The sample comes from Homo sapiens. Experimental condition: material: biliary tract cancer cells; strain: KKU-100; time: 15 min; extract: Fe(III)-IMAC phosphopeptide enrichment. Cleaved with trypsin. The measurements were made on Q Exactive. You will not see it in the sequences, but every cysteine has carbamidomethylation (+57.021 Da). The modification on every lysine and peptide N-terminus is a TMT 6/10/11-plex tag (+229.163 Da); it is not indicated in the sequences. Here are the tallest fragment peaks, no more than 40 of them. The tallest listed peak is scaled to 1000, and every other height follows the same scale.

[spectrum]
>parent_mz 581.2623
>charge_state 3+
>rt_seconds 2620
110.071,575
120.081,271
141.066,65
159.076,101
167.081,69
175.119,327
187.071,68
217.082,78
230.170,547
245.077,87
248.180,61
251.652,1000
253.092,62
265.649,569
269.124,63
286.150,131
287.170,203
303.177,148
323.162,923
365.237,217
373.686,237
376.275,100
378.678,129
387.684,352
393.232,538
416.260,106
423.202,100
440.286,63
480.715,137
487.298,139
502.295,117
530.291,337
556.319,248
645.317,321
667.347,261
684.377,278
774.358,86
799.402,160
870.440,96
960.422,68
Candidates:
- YHDEADQS[Phospho]ALQR (confidence 0.99)
Modifications: phosphorylation on S8
Explained intensity: 75%
Bond coverage: 10 of 11
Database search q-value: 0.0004
Neutral mass: 1740.765 Da
Stretches of unproven order: Q7-S8
Peak labels:
* 323.162 = b3^2+
* 110.071 = Imm-H
* 265.649 = b2^2+
* 230.170 = tag ion
* 393.232 = b1
* 387.684 = b4^2+
* 530.291 = b2
* 175.119 = y1
* 645.317 = b3
* 684.377 = y6-98
* 556.319 = y5-98
* 365.237 = a1
* 799.402 = y7-98
* 303.177 = y2
* 487.298 = y4
* 480.715 = b6^2+
* 286.150 = y2-17
* 378.678 = b4-18^2+
* 502.295 = a2
* 416.260 = y3
* 159.076 = internal-AD-28
* 423.202 = b5^2+
* 870.440 = y8-98
* 245.077 = internal-DE
* 774.358 = b4
* 217.082 = internal-DE-28
* 960.422 = b6
* 187.071 = internal-AD
* 253.092 = internal-HD